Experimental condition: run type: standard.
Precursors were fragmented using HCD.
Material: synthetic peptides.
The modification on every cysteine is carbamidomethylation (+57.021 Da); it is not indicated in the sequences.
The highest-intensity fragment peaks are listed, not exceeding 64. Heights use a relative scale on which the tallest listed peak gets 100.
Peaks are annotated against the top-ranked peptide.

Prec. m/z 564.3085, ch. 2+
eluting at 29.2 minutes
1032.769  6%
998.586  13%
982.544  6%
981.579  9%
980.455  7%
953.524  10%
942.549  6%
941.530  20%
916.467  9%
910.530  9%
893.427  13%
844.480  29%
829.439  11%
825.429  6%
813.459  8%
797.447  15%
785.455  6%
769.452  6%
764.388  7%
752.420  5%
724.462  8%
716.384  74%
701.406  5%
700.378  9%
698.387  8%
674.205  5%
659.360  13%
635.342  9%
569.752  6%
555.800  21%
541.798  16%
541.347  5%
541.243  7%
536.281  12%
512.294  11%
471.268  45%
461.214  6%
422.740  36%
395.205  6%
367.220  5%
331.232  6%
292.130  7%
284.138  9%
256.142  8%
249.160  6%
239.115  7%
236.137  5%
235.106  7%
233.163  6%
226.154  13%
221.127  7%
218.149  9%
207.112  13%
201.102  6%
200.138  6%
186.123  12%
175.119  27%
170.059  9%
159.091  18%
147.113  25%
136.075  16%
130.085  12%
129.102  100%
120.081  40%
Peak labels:
- 175.119: y1 +R
- 512.294: y4 +SIH
- 659.360: y5 +F
- 716.384: y6 +G
- 844.480: y7 +K
- 422.740: y7++
- 941.530: y8 +P
- 471.268: y8++
- 284.138: b2 +WP
- 395.205: b3-NH3
- 256.142: a2
- 555.800: precursor-NH3++
- 186.123: KG internal
- 207.112: FS-CO internal
- 226.154: PK internal
- 235.106: FS internal
- 292.130: GFS internal
- 120.081: imm. F
- 159.091: imm. W
Suggested sequence: WPKGFSIHR, 99%
Mods: none
Molecular formula: C54H78N16O11
Calculated monoisotopic mass: 1126.6036 Da
Bond coverage: 6 of 8
Precursor neutral mass: 1126.602 Da
Order not shown by the fragments: S6-H8